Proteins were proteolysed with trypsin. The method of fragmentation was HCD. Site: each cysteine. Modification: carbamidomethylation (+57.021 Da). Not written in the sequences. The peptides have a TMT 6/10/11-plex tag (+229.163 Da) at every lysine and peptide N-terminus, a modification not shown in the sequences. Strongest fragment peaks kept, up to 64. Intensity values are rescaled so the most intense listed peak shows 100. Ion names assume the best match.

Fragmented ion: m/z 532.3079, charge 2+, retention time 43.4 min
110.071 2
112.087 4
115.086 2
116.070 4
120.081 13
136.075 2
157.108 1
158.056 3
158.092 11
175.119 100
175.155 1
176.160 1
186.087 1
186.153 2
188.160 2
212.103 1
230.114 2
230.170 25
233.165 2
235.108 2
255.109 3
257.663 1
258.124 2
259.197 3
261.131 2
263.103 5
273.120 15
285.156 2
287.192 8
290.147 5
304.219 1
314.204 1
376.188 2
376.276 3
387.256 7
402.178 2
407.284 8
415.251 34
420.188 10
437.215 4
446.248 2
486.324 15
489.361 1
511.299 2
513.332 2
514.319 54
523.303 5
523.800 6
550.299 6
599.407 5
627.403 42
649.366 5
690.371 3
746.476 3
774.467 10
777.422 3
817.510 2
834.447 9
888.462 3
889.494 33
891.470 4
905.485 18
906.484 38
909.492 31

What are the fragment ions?
* 112.09 = imm. R-17
* 120.08 = imm. F
* 157.11 = y1-18
* 158.09 = y1-17
* 175.12 = y1
* 230.17 = tag ion
* 235.11 = internal FD-28
* 259.20 = a1
* 263.10 = internal FD
* 273.12 = y2-17
* 287.19 = b1
* 290.15 = y2
* 376.19 = internal LFD
* 387.26 = a2
* 415.25 = b2
* 420.19 = y3-17
* 437.22 = y3
* 486.32 = a3
* 514.32 = b3
* 523.30 = parent-18^2+
* 523.80 = parent-17^2+
* 550.30 = y4
* 599.41 = a4
* 627.40 = b4
* 649.37 = y5
* 746.48 = a5
* 774.47 = b5
* 777.42 = y6
* 889.49 = b6

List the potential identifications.
1. GQVLFDR, 99%

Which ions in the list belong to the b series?
b1, b2, b3, b4, b5 and b6.

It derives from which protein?
Band 4.1-like protein 2 (Epb41l2, O70318, Mus musculus), residues 233 to 239.

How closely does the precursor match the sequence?
With a calculated m/z of 532.3085, the error comes to -1.2 ppm.

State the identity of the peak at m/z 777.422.
The ion y6 accounts for m/z 777.422: the last 6 residues (QVLFDR), charge 1+.